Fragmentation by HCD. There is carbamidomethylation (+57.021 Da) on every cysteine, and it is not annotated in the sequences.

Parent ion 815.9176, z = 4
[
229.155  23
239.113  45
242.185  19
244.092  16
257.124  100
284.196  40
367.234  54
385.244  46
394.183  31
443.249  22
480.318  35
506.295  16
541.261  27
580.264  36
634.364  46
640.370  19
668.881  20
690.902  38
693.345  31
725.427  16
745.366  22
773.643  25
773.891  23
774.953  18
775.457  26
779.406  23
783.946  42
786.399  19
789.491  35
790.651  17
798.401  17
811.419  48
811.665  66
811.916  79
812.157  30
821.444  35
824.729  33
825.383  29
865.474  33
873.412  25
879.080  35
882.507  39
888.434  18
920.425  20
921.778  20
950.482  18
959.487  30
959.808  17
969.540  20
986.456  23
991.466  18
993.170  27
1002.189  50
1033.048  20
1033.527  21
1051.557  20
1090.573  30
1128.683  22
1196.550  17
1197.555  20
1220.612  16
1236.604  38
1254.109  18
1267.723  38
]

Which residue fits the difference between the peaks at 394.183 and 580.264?
The interval measures 186.081 and matches tryptophan (W), residue mass 186.079.

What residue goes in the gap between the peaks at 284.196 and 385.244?
The gap amounts to 101.048; the matching residue is threonine (T) at residue mass 101.048.

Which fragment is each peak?
  257.124 y2
  394.183 y3
  580.264 y4
  693.345 y5
  821.444 y6
  950.482 y7
  541.261 y8++
  1196.550 y9
  1236.604 y20++
  824.729 y20+++
  879.080 y21+++
  921.778 y22+++
  959.487 y23+++
  993.170 y24+++
  284.196 b3
  385.244 b4
  789.491 b7
  1128.683 b10
  774.953 b14++
  882.507 b16++
  1033.048 b18++
  1090.573 b19++
  1220.612 b21++
  1002.189 b25+++
  239.113 y2-H2O
  367.234 b4-H2O
  480.318 b5-H2O
  811.419 parent-H2O++++
  811.665 parent-NH3++++
  242.185 internal-LK
  506.295 internal-TLKY
  775.457 b14++ isotope
  811.916 parent-NH3++++ isotope
  1197.555 y9 isotope

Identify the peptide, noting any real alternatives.
GILTLKYPIEHGIITNWDDMEKIWHHT
Match confidence: firm, 99%
Not ruled out: none in contention

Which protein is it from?
Actin, alpha skeletal muscle (ACTA1, P68133), residues 65 to 91; it is shared, with other genes numbering 1.

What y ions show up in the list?
y2, y3, y4, y5, y6, y7, y8, y9, y20, y21, y22, y23 and y24.

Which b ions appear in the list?
b3, b4, b7, b10, b14, b16, b18, b19, b21 and b25.